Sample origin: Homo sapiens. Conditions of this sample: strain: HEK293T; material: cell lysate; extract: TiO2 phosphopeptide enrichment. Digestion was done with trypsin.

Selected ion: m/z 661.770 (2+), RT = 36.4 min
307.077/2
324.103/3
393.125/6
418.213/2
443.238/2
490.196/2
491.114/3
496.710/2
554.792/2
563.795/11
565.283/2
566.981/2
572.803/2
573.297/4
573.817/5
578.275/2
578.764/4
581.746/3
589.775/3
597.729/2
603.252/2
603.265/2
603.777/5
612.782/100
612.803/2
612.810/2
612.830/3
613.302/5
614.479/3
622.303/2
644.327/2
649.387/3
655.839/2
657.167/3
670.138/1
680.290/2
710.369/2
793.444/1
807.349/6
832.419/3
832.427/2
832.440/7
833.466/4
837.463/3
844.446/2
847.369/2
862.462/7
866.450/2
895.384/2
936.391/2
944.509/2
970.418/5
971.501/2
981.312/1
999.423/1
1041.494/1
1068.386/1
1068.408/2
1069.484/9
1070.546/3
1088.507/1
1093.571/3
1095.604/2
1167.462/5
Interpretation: RS[+79.9663]S[+79.9663]SRSTEPR [uncertain]
Observed mass: 1321.525 Da
Fragment matches:
* 612.782 = precursor-H3PO4 2+
* 393.125 = b3-H3PO4
* 324.103 = b2
* 491.114 = b3
* 307.077 = b2-NH3
* 832.427 = y7
* 999.423 = y8